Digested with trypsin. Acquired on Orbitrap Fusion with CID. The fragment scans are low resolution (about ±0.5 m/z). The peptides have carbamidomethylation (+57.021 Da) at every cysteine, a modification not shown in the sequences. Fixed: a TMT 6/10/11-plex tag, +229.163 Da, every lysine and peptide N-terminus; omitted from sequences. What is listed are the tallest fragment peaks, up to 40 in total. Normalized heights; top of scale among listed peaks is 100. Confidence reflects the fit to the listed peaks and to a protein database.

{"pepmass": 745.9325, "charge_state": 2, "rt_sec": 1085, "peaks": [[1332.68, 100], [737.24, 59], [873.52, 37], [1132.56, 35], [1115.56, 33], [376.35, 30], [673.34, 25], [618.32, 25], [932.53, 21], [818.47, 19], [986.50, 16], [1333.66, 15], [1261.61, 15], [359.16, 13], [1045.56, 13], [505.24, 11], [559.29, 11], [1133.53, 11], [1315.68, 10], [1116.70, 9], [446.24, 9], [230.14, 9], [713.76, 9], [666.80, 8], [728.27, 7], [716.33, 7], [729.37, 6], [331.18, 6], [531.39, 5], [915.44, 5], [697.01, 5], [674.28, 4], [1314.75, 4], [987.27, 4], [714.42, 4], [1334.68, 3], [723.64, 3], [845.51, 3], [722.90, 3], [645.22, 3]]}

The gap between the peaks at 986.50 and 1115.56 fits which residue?
Observed difference: 129.06. Matching residue: glutamate (E). Residue mass: 129.04.

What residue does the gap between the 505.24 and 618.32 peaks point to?
The match is leucine or isoleucine (L/I): gap 113.08, residue mass 113.08.

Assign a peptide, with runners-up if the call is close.
ESLNAELEK
Certainty: very strong, 99%

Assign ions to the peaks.
376.35 y1 +K, 505.24 y2 +E, 618.32 y3 +L, 818.47 y5 +AE, 932.53 y6 +N, 1045.56 y7 +L, 1132.56 y8 +S, 359.16 b1 +E, 446.24 b2 +S, 559.29 b3 +L, 673.34 b4 +N, 873.52 b6 +AE, 986.50 b7 +L, 1115.56 b8 +E, 915.44 y6-NH3, 331.18 a1, 531.39 a3, 716.33 a5, 845.51 a6, 737.24 parent-H2O++, 674.28 b4 M+1, 1116.70 b8 M+1, 1133.53 y8 M+1

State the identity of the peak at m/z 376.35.
Peak at m/z 376.35, assigned y1: the last residue (K), charge 1+.

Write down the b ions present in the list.
b1, b2, b3, b4, b6, b7 and b8.

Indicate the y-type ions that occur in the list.
y1, y2, y3, y5, y6, y7 and y8.